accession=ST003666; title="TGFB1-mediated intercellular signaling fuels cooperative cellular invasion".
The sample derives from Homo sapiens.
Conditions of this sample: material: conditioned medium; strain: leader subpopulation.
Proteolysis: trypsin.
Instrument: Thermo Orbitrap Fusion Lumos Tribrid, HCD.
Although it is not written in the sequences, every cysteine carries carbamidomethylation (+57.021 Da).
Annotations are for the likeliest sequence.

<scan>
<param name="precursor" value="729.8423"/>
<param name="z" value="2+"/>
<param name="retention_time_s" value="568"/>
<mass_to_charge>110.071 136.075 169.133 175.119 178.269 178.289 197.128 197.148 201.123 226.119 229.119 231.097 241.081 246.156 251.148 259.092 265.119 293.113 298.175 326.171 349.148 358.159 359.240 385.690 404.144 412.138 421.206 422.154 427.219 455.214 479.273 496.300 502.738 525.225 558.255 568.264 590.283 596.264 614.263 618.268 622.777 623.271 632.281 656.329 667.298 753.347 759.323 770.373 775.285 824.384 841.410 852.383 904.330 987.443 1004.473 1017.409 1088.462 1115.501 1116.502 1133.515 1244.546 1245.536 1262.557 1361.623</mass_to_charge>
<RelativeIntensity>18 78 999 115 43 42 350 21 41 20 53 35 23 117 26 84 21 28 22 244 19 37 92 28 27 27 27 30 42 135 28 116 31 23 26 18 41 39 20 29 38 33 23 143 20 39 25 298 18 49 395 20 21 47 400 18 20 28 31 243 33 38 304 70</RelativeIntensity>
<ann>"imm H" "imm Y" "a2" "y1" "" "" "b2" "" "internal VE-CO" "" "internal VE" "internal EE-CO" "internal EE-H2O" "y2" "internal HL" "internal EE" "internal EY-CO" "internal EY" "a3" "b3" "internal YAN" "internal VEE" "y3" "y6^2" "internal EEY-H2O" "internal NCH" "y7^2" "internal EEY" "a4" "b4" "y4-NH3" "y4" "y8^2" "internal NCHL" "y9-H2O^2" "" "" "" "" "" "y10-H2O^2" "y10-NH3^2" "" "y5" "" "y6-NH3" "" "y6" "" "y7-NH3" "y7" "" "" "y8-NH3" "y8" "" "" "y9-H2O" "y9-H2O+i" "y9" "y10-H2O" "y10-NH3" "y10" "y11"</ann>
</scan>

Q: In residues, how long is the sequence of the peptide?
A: 12 amino acid residues.

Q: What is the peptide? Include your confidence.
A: PVEEYANCHLAR (prob. 99%)